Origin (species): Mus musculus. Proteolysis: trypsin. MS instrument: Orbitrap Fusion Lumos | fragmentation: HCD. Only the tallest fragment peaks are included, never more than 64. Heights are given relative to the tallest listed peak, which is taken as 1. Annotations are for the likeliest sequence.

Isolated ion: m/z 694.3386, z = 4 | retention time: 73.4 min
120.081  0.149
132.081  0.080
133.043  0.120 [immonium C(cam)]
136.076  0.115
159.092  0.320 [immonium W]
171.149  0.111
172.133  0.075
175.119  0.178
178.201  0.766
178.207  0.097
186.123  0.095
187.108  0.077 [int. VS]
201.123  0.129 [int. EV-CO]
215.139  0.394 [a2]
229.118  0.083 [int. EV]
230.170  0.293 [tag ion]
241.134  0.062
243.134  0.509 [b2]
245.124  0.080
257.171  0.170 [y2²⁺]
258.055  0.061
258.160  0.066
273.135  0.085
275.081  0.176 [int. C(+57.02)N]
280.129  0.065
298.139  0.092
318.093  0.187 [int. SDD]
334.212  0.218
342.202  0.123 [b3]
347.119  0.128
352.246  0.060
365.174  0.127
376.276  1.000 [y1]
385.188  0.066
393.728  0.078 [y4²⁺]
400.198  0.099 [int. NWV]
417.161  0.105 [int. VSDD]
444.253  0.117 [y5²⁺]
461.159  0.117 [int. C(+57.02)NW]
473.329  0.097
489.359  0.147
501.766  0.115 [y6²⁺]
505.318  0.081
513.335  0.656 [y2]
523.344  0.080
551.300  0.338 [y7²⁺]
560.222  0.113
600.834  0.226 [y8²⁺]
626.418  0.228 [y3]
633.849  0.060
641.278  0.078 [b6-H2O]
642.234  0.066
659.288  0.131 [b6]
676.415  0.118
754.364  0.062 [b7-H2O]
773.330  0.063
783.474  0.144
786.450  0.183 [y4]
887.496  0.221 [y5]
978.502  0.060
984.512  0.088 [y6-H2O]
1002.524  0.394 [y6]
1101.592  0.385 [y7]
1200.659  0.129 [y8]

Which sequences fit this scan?
LEVSDDLENVC(+57.02)NWVVDTC(+57.02)LHK(+229.16), 99%

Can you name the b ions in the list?
b2, b3 and b6.

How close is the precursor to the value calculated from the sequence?
The calculated m/z equals 694.3386; accordingly, the error equals 0.0 ppm.

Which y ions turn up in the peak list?
y1, y2, y3, y4, y5, y6, y7 and y8.